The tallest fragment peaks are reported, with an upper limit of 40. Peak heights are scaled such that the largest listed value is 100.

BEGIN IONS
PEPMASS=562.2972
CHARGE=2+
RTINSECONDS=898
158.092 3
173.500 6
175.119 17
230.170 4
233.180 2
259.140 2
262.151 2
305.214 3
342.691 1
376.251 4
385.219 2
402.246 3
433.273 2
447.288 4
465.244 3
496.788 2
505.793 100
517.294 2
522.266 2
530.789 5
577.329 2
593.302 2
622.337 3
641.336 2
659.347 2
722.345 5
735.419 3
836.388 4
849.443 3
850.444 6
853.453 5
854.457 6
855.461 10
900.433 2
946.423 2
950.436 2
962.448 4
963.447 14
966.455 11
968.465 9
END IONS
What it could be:
1. (+304.21)-C(+57.02)GAENIR [99%]
Theoretical neutral mass: 1122.5776 Da | Precursor mass error: +2.0 ppm | Explained intensity: 18% | Measured neutral mass: 1122.580 Da
Identified fragments: {"175.119": "y1", "722.345": "b4", "836.388": "b5", "158.092": "y1-17", "305.214": "whole tag", "402.246": "y3", "465.244": "b1", "641.336": "y6-18", "593.302": "b3", "659.347": "y6", "385.219": "y3-17", "522.266": "b2"}

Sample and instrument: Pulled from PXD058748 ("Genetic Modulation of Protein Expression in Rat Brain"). Species of origin: Rattus norvegicus. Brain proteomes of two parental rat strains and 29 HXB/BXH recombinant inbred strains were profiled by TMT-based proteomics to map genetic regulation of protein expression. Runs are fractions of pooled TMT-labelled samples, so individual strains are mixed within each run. Recorded for this sample: material: whole brain. Proteolytic enzyme: trypsin. MS instrument: Orbitrap Fusion | fragmentation: HCD.